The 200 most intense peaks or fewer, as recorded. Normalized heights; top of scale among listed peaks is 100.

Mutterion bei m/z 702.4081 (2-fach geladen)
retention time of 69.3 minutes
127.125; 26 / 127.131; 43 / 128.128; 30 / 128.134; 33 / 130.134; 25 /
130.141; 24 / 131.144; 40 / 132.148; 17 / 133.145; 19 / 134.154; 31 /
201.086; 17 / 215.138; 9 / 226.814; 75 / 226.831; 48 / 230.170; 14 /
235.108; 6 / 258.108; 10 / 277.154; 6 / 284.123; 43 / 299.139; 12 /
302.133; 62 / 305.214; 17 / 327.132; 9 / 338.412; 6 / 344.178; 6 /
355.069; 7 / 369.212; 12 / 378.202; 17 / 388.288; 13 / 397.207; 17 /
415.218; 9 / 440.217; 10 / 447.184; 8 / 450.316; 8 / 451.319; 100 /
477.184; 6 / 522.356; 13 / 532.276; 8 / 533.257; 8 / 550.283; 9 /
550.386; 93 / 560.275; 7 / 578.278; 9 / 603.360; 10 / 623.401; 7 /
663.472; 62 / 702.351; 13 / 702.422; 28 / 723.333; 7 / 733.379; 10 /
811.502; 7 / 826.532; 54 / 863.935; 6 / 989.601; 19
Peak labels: 451.319: y1, 550.386: y2, 663.472: y3, 826.532: y4, 989.601: y5, 201.086: b2, 302.133: b3, 415.218: b4, 578.278: b5, 284.123: b3-H2O, 397.207: b4-H2O, 560.275: b5-H2O, 723.333: b6-H2O, 550.283: a5, 215.138: internal TL, 277.154: internal LY, 299.139: internal YY-CO, 327.132: internal YY, 344.178: internal ETL, 378.202: internal TLY, 440.217: internal LYY, 305.214: tag ion, 127.125: tag reporter, 127.131: tag reporter, 128.128: tag reporter, 128.134: tag reporter, 130.134: tag reporter, 130.141: tag reporter, 131.144: tag reporter, 132.148: tag reporter, 133.145: tag reporter, 134.154: tag reporter
Proposed sequence: AETLYYIVK[+304.2071]
Probability: 99%
Modifications: a TMTpro tag on K9; Chemical formula: C61[13C]7H107N11[15N]2O18; Theoretical neutral mass: 1402.8033 Da; Share of listed intensity explained: 73%; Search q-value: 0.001; Residues whose order the peaks leave open: A1-E2

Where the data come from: The digestion used trypsin. Spectra were acquired on Orbitrap Fusion Lumos.